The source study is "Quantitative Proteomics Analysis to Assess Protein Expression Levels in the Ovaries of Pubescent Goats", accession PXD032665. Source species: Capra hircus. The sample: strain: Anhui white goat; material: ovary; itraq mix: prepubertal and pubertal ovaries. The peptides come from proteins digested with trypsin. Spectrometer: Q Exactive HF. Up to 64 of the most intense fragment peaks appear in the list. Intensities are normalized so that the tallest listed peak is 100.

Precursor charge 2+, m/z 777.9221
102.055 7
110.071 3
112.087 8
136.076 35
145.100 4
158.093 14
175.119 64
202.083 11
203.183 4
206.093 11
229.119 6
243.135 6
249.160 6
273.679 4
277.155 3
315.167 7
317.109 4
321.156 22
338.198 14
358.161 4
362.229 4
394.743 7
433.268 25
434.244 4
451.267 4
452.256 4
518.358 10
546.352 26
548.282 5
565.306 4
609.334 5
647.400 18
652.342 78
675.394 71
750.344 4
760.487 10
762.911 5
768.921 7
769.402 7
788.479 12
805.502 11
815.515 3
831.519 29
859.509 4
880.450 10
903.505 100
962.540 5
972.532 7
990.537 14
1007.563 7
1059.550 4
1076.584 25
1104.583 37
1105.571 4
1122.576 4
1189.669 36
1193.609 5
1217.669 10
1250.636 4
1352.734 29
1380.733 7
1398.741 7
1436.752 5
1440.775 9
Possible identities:
* (itraq8)-AGEILSDNIYR 70%
* (itraq8)-GAEILSDNIYR 10%
* (itraq8)-AGIELSDNIYR 10%
* (itraq8)-AGEILDSNIYR 10%
Two adjacent residues could be the other way round.
Neutral mass: 1553.830 Da
Annotated peaks, taking the likeliest candidate: 175.119 = y(1), 451.267 = y(3), 565.306 = y(4), 880.450 = y(7), 1122.576 = y(9), 433.268 = b(2), 675.394 = b(4), 788.479 = b(5), 990.537 = b(7), 1104.583 = b(8), 1217.669 = b(9), 1380.733 = b(10), 158.093 = y(1)-NH3, 321.156 = y(2)-NH3, 434.244 = y(3)-NH3, 548.282 = y(4)-NH3, 750.344 = y(6)-NH3, 1105.571 = y(9)-NH3, 972.532 = b(7)-H2O, 647.400 = a(4), 760.487 = a(5), 962.540 = a(7), 1076.584 = a(8), 1189.669 = a(9), 1352.734 = a(10), 768.921 = p-H2O^2, 769.402 = p-NH3^2, 243.135 = internal EI, 249.160 = internal IY-CO, 277.155 = internal IY, 317.109 = internal SDN, 102.055 = imm. E, 112.087 = imm. R-NH3, 136.076 = imm. Y